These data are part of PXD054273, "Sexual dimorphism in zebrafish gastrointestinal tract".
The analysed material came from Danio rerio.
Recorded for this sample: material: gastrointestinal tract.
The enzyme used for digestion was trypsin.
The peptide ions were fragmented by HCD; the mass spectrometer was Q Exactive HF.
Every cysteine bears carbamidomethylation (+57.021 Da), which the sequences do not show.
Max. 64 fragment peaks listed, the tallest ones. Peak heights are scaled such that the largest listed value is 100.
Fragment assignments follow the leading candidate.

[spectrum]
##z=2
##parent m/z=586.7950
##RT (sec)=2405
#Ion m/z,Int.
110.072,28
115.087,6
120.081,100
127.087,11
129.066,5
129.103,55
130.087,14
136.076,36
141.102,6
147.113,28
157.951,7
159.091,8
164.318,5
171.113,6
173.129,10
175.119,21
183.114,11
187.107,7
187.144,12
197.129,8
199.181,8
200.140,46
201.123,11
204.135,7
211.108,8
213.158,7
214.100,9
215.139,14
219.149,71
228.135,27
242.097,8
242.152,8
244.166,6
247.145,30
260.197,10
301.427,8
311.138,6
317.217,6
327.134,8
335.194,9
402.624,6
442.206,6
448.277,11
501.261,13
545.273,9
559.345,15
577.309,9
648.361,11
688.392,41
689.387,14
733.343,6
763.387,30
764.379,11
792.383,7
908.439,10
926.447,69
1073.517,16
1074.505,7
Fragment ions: y1 +K (147.113) | y3 +ST (335.194) | y4 +L (448.277) | y6 +AE (648.361) | y7 +D (763.387) | y8 +Y (926.447) | y9 +F (1073.517) | b2 +VF (247.145) | y1-H2O (129.103) | y1-NH3 (130.087) | y8-H2O (908.439) | a2 (219.149) | int LS-CO (173.129) | int LS-H2O (183.114) | int LS (201.123) | int FY (311.138) | immonium F (120.081) | immonium Y (136.076)
Top hit: VFYDAELSTK
Est. probability: 0.99
PTMs: none
Calculated monoisotopic mass: 1171.5761 Da
Precursor mass error: -0.6 ppm
Matched intensity: 54%
Backbone bonds with an ion: 7 of 9
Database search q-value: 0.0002
Source protein: Thyroxine-binding globulin (si:ch211-186e20.7, F8W5D3)
Protein positions: 239-248
Species: Danio rerio
Precursor neutral mass: 1171.575 Da
Order not fixed by the main ion series: A5-E6, S8-T9